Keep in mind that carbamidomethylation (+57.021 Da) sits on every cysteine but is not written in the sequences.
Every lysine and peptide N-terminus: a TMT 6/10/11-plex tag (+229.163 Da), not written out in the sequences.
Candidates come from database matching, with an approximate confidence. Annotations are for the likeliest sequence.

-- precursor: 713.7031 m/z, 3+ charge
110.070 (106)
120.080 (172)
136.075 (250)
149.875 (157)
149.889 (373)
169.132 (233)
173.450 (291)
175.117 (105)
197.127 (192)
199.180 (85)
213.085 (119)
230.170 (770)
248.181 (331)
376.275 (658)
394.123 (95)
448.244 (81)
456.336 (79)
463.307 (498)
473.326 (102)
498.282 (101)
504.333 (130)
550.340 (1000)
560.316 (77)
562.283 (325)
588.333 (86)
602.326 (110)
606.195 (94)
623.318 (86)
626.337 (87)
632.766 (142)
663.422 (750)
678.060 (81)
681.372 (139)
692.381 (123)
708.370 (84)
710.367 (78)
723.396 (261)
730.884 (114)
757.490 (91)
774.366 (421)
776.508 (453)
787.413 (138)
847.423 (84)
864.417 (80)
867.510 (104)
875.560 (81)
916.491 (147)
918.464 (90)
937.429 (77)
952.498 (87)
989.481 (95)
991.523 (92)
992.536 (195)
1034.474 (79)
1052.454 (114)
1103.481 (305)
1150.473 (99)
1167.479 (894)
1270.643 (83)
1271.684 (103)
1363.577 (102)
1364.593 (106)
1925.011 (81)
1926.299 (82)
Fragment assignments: 136.075 imm(Y) | 169.132 internal PV-CO | 197.127 internal PV | 213.085 internal PD | 230.170 intact tag | 376.275 y1 | 394.123 internal DYD | 448.244 b2 | 463.307 y2 | 550.340 y3 | 562.283 b3 | 663.422 y4 | 710.367 b5-CH4SO | 774.366 b5 | 776.508 y5 | 937.429 b6 | 1052.454 b7 | 1103.481 b8-CH4SO | 1167.479 b8
Ranked matches:
1. AM(ox)NPDYDDPVILSSK - 99%
Chemical formula: C88[13C]8H153N19[15N]2O31S
Calculated monoisotopic mass: 2138.0971 Da
Precursor mass error: -4.5 ppm
Share of listed intensity explained: 57%
Species: Arabidopsis thaliana
Order taken from the database: A1-M2, P4-D5, P9-V10

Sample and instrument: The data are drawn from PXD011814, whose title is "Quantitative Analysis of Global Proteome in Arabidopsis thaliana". The specimen is from Arabidopsis thaliana. Recorded for this sample: material: seedling. The digesting enzyme was trypsin. Acquisition details: instrument Q Exactive, fragmentation HCD.